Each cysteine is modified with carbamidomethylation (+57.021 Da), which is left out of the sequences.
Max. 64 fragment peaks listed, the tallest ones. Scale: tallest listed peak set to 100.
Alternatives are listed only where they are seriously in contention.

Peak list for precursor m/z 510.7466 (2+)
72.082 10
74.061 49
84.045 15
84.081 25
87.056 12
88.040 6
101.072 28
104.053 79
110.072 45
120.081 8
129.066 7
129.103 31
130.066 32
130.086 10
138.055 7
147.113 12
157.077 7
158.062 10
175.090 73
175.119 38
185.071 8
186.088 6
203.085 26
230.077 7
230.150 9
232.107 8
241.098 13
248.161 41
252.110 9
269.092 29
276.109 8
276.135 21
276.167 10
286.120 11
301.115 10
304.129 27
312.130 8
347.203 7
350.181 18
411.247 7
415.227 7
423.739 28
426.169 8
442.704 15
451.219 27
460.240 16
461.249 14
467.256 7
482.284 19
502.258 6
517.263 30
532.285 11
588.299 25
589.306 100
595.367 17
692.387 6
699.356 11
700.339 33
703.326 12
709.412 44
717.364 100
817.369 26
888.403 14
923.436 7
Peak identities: 147.113 = y1 +K, 248.161 = y2 +T, 923.436 = y9, 129.103 = y1-H2O, 130.086 = y1-NH3, 230.150 = y2-H2O, 72.082 = imm. V, 74.061 = imm. T, 84.045 = imm. E-H2O, 84.081 = imm. K-NH3, 88.040 = imm. D
Best hit: PSGVSTEDTK
Confidence: tentative

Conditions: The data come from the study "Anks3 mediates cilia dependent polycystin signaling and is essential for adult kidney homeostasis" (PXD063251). The specimen is from Mus musculus. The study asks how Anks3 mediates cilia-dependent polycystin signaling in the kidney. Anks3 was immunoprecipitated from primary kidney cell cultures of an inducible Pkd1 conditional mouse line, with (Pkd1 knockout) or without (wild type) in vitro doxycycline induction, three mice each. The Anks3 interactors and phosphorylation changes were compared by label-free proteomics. Sample details: strain: Pkd1 flox/flox; Pax8rtTA; TetOCre; material: primary kidney cell culture; extract: anti-Anks3 immunoprecipitate, 75 kDa gel band. The protease used was trypsin. The instrument in this experiment was Q Exactive Plus.